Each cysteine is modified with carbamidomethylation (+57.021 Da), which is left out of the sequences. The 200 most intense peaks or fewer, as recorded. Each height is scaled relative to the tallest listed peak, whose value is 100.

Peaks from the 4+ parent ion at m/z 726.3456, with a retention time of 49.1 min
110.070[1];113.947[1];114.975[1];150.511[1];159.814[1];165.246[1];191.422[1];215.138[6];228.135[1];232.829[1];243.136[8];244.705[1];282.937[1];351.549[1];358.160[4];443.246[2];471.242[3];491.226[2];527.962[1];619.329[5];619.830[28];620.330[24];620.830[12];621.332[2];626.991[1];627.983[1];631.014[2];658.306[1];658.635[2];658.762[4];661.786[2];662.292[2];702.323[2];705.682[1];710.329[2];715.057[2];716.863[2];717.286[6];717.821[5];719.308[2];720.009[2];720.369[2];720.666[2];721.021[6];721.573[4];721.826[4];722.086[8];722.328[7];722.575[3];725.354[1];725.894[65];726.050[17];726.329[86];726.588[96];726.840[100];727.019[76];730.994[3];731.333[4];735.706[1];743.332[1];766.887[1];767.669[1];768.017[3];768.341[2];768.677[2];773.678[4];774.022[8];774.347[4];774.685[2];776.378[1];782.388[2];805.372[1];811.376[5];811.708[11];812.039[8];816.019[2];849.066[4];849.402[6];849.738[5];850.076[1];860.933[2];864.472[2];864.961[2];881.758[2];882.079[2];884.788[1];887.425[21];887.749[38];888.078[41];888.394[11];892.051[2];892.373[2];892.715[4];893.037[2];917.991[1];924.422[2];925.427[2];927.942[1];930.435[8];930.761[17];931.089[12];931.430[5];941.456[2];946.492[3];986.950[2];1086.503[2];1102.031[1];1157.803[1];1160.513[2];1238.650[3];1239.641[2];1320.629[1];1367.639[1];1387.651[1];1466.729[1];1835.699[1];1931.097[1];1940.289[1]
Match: IEDLIQSMHIDATLYTESDVHPSCK
Probability correct: 90%
Not ruled out: none in contention
Mods: only the fixed ones | Theoretical neutral mass: 2901.3525 Da | Mass error: +0.3 ppm | Bonds covered: 9 of 24 | Observed mass: 2901.353 Da | Residues whose order the peaks leave open: S7-M8, H9-L14, Y15-H21, P22-K25
Labelled peaks:
* 930.761 = y24(3+) 13C
* 931.089 = y24(3+) 13C2
* 811.708 = y21(3+) 13C
* 243.136 = b2
* 722.086 = parent-17(4+)
* 812.039 = y21(3+) 13C2
* 930.435 = y24(3+)
* 215.138 = a2
* 849.402 = y22(3+) 13C
* 811.376 = y21(3+)
* 849.738 = y22(3+) 13C2
* 931.430 = y24(3+) 13C3
* 773.678 = y20(3+)
* 358.160 = b3
* 731.333 = y19(3+) 13C
* 849.066 = y22(3+)
* 730.994 = y19(3+)
* 471.242 = b4
* 443.246 = a4
* 491.226 = y4
* 658.635 = y17(3+) 13C
* 782.388 = b7-17
* 986.950 = y17(2+)
* 661.786 = y11(2+)
* 662.292 = y11(2+) 13C
* 710.329 = y6-17
* 850.076 = y22(3+) 13C3
* 658.306 = y17(3+)
* 110.070 = Imm-H

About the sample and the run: Experimental condition: run type: standard. Peptide fragmentation: HCD. Sample: chemically synthesised peptides.